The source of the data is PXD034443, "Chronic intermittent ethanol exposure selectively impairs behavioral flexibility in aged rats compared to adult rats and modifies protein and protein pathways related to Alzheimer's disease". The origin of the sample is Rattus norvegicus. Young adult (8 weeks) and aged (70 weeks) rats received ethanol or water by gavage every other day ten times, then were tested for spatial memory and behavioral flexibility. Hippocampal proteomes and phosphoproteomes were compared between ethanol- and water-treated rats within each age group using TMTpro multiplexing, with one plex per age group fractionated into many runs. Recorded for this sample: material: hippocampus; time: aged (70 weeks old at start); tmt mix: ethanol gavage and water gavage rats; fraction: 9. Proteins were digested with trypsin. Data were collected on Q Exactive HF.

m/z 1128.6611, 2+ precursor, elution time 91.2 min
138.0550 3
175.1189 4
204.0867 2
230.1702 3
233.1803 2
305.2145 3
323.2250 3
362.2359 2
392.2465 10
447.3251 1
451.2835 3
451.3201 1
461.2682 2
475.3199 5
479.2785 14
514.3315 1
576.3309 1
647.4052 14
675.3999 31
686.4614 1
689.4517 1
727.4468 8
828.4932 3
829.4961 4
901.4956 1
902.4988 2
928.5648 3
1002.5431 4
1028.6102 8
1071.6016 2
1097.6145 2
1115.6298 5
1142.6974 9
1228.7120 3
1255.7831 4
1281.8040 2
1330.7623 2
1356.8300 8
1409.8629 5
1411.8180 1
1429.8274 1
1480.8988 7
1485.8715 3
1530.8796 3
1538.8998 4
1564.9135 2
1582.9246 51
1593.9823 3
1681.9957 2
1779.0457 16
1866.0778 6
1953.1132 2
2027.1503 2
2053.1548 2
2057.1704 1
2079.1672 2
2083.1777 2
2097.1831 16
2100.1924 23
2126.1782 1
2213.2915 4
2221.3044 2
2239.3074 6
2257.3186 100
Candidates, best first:
1. (+304.21)-SSPVPETILTVTPAATVLR (0.99)
PTMs: a TMTpro tag on the N-terminus
Explained intensity: 26%
Backbone bonds with an ion: 11 of 18
Species: Rattus norvegicus
Stretches of unproven order: P5-E6, T10-V11, P13-L18
Identified fragments: 175.1189 [y1], 305.2145 [tag ion], 392.2465 [b1], 451.2835 [a2], 461.2682 [b2-H2O], 479.2785 [b2], 576.3309 [b3], 647.4052 [a4], 675.3999 [b4], 727.4468 [y7], 828.4932 [y8], 901.4956 [b6], 1002.5431 [b7], 1028.6102 [y10], 1097.6145 [b8-H2O], 1115.6298 [b8], 1228.7120 [b9]